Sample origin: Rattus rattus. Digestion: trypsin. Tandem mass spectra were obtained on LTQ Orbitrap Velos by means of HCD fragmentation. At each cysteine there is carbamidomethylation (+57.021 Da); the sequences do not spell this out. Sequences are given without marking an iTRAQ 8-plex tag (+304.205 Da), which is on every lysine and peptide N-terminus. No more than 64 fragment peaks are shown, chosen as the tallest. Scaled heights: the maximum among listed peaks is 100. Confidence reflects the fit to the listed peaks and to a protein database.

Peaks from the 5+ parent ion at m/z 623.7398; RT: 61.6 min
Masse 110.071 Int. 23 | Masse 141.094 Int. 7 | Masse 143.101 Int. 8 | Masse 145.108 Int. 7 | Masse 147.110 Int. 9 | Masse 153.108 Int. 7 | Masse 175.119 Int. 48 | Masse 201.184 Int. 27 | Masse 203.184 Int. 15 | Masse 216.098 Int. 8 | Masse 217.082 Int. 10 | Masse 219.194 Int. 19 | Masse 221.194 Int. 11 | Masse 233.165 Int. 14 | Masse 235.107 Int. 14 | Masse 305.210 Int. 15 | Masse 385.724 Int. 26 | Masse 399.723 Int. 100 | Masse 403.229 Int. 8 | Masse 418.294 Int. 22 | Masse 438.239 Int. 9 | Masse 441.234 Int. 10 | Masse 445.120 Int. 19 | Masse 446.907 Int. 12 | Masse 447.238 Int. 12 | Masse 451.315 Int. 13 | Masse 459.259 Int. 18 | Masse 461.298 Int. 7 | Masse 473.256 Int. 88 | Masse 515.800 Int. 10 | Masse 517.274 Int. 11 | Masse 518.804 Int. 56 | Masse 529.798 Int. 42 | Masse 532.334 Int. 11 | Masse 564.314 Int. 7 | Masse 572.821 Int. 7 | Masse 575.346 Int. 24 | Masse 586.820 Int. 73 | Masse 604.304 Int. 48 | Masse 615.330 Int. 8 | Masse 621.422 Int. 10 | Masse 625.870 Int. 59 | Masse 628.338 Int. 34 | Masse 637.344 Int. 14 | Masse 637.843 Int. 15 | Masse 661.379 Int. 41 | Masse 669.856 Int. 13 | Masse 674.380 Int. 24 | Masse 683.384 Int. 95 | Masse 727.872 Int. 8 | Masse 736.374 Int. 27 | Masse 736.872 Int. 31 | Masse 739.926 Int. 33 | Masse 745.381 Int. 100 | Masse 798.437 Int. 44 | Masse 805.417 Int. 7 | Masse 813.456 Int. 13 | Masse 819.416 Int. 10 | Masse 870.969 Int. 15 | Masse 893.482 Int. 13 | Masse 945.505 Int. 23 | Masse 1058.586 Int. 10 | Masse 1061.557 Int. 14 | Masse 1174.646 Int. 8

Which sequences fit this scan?
LNEHFLNTTDFLDTIKSNLDR
Probability: 99%

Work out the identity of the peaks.
  175.119 y1
  403.229 y3
  517.274 y4
  604.304 y5
  518.804 y6 2+
  575.346 y7 2+
  625.870 y8 2+
  683.384 y9 2+
  739.926 y10 2+
  813.456 y11 2+
  870.969 y12 2+
  418.294 b1
  532.334 b2
  661.379 b3
  798.437 b4
  399.723 b4 2+
  945.505 b5
  473.256 b5 2+
  1058.586 b6
  529.798 b6 2+
  586.820 b7 2+
  637.344 b8 2+
  745.381 b10 2+
  674.380 y9-H2O 2+
  628.338 b8-H2O 2+
  736.374 b10-H2O 2+
  736.872 b10-NH3 2+
  216.098 internal NT
  217.082 internal TD
  110.071 immonium H
  305.210 cleaved tag
  637.843 b8 2+ M+1

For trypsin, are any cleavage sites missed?
1 missed, following K16.